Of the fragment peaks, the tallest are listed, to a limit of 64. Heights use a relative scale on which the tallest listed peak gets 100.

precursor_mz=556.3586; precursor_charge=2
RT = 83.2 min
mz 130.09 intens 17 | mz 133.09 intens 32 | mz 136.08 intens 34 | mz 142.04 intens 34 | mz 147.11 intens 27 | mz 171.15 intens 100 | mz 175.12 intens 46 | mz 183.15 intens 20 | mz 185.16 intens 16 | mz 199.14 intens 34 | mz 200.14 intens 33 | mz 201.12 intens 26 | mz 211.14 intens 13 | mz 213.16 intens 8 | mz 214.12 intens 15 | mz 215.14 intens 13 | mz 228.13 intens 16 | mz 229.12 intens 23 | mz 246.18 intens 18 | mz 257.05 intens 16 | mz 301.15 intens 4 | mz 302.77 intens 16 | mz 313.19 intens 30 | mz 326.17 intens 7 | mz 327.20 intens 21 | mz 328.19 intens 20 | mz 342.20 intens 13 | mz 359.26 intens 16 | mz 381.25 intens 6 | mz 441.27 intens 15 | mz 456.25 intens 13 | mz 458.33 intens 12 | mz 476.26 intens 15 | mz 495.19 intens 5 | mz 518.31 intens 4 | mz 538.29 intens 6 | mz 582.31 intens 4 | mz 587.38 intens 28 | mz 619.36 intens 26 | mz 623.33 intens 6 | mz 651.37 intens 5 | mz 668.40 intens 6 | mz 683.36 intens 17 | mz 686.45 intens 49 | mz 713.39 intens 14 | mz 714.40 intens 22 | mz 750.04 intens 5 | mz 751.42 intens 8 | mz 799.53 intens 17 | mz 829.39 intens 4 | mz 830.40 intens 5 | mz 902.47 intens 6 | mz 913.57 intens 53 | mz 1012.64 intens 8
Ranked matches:
1) VVNLVEVLVK (0.99)
Chemical formula: C52H94N12O14
Peaks accounted for:
- y_1, 147.11
- y_2, 246.18
- y_3, 359.26
- y_4, 458.33
- y_5, 587.38
- y_6, 686.45
- y_7, 799.53
- y_8, 913.57
- y_9, 1012.64
- b_2, 199.14
- b_3, 313.19
- y_1-NH3, 130.09
- a_2, 171.15
- internal-VNL, 327.20
- internal-VEV, 328.19
- internal-LVE, 342.20
- internal-LVEV, 441.27
- internal-NLVE, 456.25

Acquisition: Protease: trypsin. Measurements were performed with Q Exactive as the instrument.